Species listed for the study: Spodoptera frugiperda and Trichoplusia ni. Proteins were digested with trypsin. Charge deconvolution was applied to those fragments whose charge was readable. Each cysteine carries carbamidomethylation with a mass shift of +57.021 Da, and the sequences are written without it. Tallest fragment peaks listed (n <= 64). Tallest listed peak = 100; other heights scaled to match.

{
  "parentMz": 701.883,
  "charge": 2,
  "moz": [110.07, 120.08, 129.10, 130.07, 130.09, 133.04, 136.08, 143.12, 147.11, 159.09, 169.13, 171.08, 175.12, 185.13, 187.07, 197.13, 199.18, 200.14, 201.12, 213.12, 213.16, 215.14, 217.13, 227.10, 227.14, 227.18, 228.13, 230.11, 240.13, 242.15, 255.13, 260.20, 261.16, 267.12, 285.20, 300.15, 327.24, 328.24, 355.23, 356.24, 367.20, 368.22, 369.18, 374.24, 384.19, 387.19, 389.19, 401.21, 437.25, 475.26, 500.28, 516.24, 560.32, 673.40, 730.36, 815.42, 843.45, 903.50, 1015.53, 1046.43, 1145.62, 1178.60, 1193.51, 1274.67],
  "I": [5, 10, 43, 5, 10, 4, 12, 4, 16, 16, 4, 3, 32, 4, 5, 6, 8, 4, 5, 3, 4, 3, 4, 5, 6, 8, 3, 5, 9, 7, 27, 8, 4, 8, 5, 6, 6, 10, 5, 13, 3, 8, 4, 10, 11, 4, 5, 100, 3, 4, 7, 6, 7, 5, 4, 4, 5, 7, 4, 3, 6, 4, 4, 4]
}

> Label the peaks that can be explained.
129.10 is y1-H2O | 130.09 is y1-NH3 | 147.11 is y1 | 159.09 is imm(W) | 240.13 is b2-H2O | 260.20 is y2 | 369.18 is b3-H2O | 374.24 is y3 | 387.19 is b3 | 500.28 is y8-NH3^2+ | 560.32 is y4 | 673.40 is y5 | 730.36 is b6 | 843.45 is b7 | 903.50 is y7 | 1145.62 is y9 | 1274.67 is y10

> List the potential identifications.
- KEELTELWNLK, probability 0.99